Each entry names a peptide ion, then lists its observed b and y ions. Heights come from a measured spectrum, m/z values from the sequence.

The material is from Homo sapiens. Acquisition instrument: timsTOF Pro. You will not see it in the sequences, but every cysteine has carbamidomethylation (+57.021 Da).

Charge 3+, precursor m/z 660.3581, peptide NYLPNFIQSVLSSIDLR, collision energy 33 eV
288.203: 46% = y(2)
391.198: 42% = b(3)
603.346: 38% = y(5)
690.378: 100% = y(6)
749.362: 36% = b(6)
803.462: 74% = y(7)
862.446: 31% = b(7)
989.563: 55% = y(9)
990.504: 38% = b(8)
1117.621: 53% = y(10)
1230.705: 20% = y(11)
1377.774: 28% = y(12)

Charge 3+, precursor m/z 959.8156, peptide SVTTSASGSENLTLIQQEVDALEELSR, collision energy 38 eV
262.151: 61% = y(2)
375.235: 67% = y(3)
476.235: 67% = b(5)
504.278: 48% = y(4)
547.272: 47% = b(6)
633.320: 60% = y(5)
634.304: 49% = b(7)
644.823: 96% = y(11)++
691.326: 71% = b(8)
708.852: 100% = y(12)++
746.404: 95% = y(6)
778.358: 60% = b(9)
817.441: 78% = y(7)
907.400: 78% = b(10)
932.468: 74% = y(8)
1021.443: 62% = b(11)
1031.537: 74% = y(9)
1122.571: 60% = y(20)++
1134.527: 21% = b(12)
1160.579: 70% = y(10)
1166.087: 58% = y(21)++
1288.638: 57% = y(11)
1295.646: 54% = y(24)++
1348.659: 19% = b(14)
1461.743: 20% = b(15)
1529.781: 18% = y(13)

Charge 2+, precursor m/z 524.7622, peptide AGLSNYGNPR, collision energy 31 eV
272.172: 24% = y(2)
329.182: 28% = b(4)
386.215: 40% = y(3)
443.225: 18% = b(5)
443.236: 47% = y(4)
606.288: 30% = b(6)
606.299: 36% = y(5)
720.342: 100% = y(6)
807.374: 55% = y(7)
920.458: 29% = y(8)

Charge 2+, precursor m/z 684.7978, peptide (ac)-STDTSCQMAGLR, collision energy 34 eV
346.124: 85% = b(3)
416.262: 98% = y(4)
447.172: 100% = b(4)
922.423: 99% = y(8)
1023.471: 99% = y(9)
1138.498: 12% = y(10)

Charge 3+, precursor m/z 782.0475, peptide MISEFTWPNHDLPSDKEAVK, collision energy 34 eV
245.132: 36% = b(2)
317.218: 16% = y(3)
332.164: 25% = b(3)
437.237: 36% = y(8)++
461.206: 41% = b(4)
493.779: 31% = y(9)++
574.356: 31% = y(5)
619.822: 31% = y(11)++
709.323: 28% = b(6)
725.370: 100% = y(13)++
776.415: 37% = y(7)
818.410: 30% = y(14)++
868.934: 19% = y(15)++
873.468: 24% = y(8)
942.468: 33% = y(16)++
986.552: 10% = y(9)
1006.989: 28% = y(17)++
1050.505: 56% = y(18)++
1107.047: 11% = y(19)++
1238.638: 21% = y(11)

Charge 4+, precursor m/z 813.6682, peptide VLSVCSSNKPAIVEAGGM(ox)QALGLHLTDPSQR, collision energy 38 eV
213.160: 93% = b(2)
300.192: 61% = b(3)
477.244: 81% = y(8)++
487.262: 81% = y(4)
488.250: 89% = b(9)++
562.296: 75% = y(10)++
628.837: 76% = b(12)++
646.323: 39% = b(6)
654.357: 71% = y(12)++
678.371: 56% = b(13)++
703.337: 34% = y(6)
718.386: 59% = y(13)++
733.355: 40% = b(7)
742.893: 48% = b(14)++
806.922: 51% = b(16)++
816.421: 68% = y(7)
820.415: 89% = y(15)++
848.925: 63% = y(16)++
884.444: 50% = y(17)++
948.965: 24% = y(18)++
975.493: 100% = b(9)
998.499: 58% = y(19)++
1008.498: 58% = b(20)++
1072.546: 16% = b(10)
1123.585: 39% = y(10)
1143.583: 84% = b(11)
1236.670: 53% = y(11)
1256.667: 39% = b(12)
1307.707: 32% = y(12)
1435.765: 46% = y(13)